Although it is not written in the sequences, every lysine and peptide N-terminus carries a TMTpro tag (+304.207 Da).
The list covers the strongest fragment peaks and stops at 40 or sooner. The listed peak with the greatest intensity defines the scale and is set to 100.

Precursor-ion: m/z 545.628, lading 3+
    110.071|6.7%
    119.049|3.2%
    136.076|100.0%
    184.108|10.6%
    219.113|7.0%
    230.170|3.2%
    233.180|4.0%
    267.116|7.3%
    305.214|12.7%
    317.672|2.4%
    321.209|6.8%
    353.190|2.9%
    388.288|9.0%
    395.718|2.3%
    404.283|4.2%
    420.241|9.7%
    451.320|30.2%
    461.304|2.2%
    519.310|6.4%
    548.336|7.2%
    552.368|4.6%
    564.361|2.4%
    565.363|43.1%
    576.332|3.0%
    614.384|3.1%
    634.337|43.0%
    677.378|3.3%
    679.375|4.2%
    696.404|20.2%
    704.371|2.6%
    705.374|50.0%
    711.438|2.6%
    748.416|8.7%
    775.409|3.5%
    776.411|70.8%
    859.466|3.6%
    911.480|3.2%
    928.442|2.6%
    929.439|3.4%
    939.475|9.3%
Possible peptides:
  DVDAAYMNK - high, 99%
Calculated monoisotopic mass: 1633.8631 Da; Matched intensity: 81%; Order taken from the database: none
Annotated peaks: y1 at 451.320, y2 at 565.363, y3 at 696.404, y4 at 859.466, b1 at 420.241, b2 at 519.310, b3 at 634.337, b4 at 705.374, b5 at 776.411, b6 at 939.475, y2-NH3 at 548.336, y3-NH3 at 679.375, a4 at 677.378, a5 at 748.416, a6 at 911.480, Y immonium at 136.076, cleaved tag at 305.214

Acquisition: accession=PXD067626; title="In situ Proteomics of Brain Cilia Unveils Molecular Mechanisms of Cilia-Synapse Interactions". Biological source: Mus musculus. Conditions of this sample: extract: streptavidin-enriched biotinylated proteins; fraction: fraction 4. Enzyme: trypsin. Fragmentation = HCD.